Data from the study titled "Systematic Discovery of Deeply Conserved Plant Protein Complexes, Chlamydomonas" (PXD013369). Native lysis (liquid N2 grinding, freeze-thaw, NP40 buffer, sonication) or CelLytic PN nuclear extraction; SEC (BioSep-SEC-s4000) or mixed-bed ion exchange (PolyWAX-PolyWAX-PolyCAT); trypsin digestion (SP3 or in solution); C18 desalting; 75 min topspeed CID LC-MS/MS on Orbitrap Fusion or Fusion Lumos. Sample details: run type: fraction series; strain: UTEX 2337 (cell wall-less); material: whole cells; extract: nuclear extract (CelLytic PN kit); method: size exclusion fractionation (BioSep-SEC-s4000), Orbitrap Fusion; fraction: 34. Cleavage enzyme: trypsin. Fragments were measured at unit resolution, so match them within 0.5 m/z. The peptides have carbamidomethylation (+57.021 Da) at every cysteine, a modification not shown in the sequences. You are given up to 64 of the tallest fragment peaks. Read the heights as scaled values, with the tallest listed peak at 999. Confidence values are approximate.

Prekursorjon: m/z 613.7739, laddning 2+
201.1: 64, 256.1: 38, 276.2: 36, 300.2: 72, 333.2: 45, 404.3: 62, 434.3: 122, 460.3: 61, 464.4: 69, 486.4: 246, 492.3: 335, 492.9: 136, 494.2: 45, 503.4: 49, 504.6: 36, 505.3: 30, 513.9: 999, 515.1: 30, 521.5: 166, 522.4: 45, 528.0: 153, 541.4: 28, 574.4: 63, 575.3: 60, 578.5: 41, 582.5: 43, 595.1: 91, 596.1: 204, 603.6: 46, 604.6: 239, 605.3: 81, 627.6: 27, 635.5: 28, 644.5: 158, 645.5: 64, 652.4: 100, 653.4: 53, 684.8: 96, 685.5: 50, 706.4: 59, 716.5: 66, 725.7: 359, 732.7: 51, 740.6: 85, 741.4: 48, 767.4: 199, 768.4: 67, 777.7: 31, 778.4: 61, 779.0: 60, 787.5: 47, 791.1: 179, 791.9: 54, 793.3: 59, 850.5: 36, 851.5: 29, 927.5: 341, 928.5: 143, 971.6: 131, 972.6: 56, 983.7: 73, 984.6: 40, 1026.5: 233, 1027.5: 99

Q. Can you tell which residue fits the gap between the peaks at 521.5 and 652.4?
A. Subtraction gives 130.9, which matches the residue mass of methionine (M) (131.0).

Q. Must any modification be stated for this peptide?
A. No reportable modification.

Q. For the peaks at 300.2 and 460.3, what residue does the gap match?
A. The gap equals 160.1 and corresponds to cysteine (C) with carbamidomethylation, which has a residue mass of 160.0.

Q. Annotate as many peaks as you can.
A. 276.2 y2 | 434.3 y4 | 521.5 y5 | 652.4 y6 | 767.4 y7 | 927.5 y8 | 464.4 y8++ | 1026.5 y9 | 513.9 y9++ | 201.1 b2 | 300.2 b3 | 460.3 b4 | 575.3 b5 | 706.4 b6 | 850.5 b8 | 503.4 y5-H2O | 604.6 p-H2O++ | 522.4 y5 13C | 653.4 y6 13C | 768.4 y7 13C | 928.5 y8 13C | 1027.5 y9 13C

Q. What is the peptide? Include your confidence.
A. SIVCDMSGTTR
Posterior probability: 0.99
Alternative assignments: none found

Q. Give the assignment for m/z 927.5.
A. m/z 927.5 is y8: the last 8 residues (CDMSGTTR), charge 1+.